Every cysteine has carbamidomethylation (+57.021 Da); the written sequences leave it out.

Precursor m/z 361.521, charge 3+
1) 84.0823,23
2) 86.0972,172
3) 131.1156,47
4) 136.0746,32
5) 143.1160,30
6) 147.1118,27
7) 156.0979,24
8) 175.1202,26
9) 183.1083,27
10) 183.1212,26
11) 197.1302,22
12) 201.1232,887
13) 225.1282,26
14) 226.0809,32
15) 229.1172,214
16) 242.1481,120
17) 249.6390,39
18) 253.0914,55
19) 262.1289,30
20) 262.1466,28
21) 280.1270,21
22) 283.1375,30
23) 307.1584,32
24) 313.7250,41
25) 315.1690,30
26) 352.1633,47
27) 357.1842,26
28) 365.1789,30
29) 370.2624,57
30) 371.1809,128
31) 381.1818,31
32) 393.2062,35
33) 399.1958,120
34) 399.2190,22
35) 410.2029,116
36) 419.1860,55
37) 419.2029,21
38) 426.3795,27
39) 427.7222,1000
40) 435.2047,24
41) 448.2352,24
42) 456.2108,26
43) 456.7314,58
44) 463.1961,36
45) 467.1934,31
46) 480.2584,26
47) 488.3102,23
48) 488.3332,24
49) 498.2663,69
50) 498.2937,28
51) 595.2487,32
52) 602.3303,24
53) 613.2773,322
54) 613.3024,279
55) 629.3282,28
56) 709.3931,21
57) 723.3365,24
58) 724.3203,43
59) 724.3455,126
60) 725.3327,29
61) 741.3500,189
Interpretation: DILQDVHDK
Conf.: secure, 99%
Modifications: none; Elemental formula: C46H75N13O17; Calculated mass: 1081.5404 Da; Cleavages seen: 6 of 8; Protein match: Nuclear pore complex protein Nup205 (NUP205, Q92621); Taxon: Homo sapiens; Stretches of unproven order: D1-I2, H7-D8
What each peak is:
427.72: y7++
201.12: a2+
613.30: y5+
229.12: b2+
741.35: y6+
86.10: imm. L/I
371.18: y6++
399.20: y3+
242.15: LQ internal
498.27: y4+
253.09: HD internal
352.16: DVH internal
724.32: y6-NH3+
249.64: y4++
381.18: y3-H2O+
147.11: y1+
480.26: y4-H2O+
723.34: y6-H2O+
419.20: y7-NH3++

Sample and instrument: Species of origin: Homo sapiens. Experimental condition: material: induced pluripotent stem cells; strain: 32R1-P32. Digestion protease: trypsin. Instrument of acquisition: TripleTOF 5600.